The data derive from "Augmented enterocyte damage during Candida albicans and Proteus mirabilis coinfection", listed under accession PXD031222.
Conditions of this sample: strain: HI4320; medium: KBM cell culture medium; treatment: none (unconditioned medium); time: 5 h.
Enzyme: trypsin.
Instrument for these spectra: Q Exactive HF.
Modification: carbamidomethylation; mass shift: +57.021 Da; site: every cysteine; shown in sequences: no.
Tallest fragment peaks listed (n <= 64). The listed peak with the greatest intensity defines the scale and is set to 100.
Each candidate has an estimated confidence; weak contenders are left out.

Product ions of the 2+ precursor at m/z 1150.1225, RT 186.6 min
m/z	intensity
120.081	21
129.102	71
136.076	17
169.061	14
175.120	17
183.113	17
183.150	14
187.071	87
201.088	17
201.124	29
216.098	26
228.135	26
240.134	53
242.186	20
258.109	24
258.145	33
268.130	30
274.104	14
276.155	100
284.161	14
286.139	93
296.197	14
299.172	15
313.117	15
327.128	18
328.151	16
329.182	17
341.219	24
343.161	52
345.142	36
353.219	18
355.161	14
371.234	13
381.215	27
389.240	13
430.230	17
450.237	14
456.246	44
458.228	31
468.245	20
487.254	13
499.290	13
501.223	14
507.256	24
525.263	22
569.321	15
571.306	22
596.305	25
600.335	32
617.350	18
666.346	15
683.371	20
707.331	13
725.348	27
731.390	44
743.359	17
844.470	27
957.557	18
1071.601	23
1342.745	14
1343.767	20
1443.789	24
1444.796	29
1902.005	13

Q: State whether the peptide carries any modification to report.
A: Negative.

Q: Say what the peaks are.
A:
| m/z | ion |
|---|---|
| 276.155 | y2 +KE |
| 389.240 | y3 +I |
| 617.350 | y5 +DL |
| 731.390 | y6 +N |
| 844.470 | y7 +I |
| 957.557 | y8 +L |
| 1071.601 | y9 +N |
| 1342.745 | y12 +SAI |
| 1443.789 | y13 +T |
| 187.071 | b2 +EG |
| 286.139 | b3 +V |
| 743.359 | b8 |
| 371.234 | y3-H2O |
| 169.061 | b2-H2O |
| 268.130 | b3-H2O |
| 381.215 | b4-H2O |
| 468.245 | b5-H2O |
| 525.263 | b6-H2O |
| 596.305 | b7-H2O |
| 725.348 | b8-H2O |
| 258.145 | a3 |
| 183.113 | int LS-H2O |
| 201.088 | int AE |
| 201.124 | int LS |
| 216.098 | int SGA |
| 228.135 | int IN |
| 242.186 | int IK |
| 258.109 | int GAE |
| 299.172 | int AIN |
| 329.182 | int LSGA |
| 341.219 | int INL |
| 343.161 | int IND |
| 345.142 | int SGAE |
| 456.246 | int LIND |
| 1444.796 | y13 M+1 |

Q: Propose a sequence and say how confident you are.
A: EGVLSGAEITSAINLINDLIKE (confidence 99%)